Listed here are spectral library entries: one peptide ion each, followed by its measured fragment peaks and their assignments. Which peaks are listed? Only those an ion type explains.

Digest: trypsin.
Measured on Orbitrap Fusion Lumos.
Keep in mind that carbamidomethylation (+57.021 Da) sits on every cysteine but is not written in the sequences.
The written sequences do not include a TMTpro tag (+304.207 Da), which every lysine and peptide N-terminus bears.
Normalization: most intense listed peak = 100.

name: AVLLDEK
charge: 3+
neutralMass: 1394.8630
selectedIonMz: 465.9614
Ion m/z  rel_int  assignment
201.123  2  LD-CO internal
217.082  5  DE-CO internal
226.164  2  y1(2+)
229.118  5  LD internal
245.076  5  DE internal
281.680  7  y2-H2O(2+)
305.214  10  cleaved tag
342.201  2  LLD internal
348.255  5  a1
376.251  43  b1
447.324  9  a2
451.319  47  y1
475.319  100  b2
560.409  7  a3
562.351  9  y2-H2O
580.362  22  y2
588.403  84  b3
677.378  5  y3-H2O
695.389  34  y3
701.487  4  b4
790.459  2  y4-H2O
808.476  4  y4
816.513  7  b5
$$$$
Conf.: almost certain, 99%

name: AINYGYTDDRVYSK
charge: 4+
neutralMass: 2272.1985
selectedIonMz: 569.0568
Ion m/z  rel_int  assignment
136.075  48  Imm-Y
305.214  8  cleaved tag
376.251  32  b1
451.319  100  y1
478.795  6  y5(2+)
489.335  22  b2
536.309  16  y6(2+)
538.352  7  y2
575.381  4  a3
593.822  11  y7(2+)
603.381  45  b3
644.345  29  y8(2+)
701.417  4  y3
725.877  15  y9(2+)
754.388  22  y10(2+)
806.436  7  b5-NH3
823.463  7  b5
$$$$
Conf.: almost certain, 99%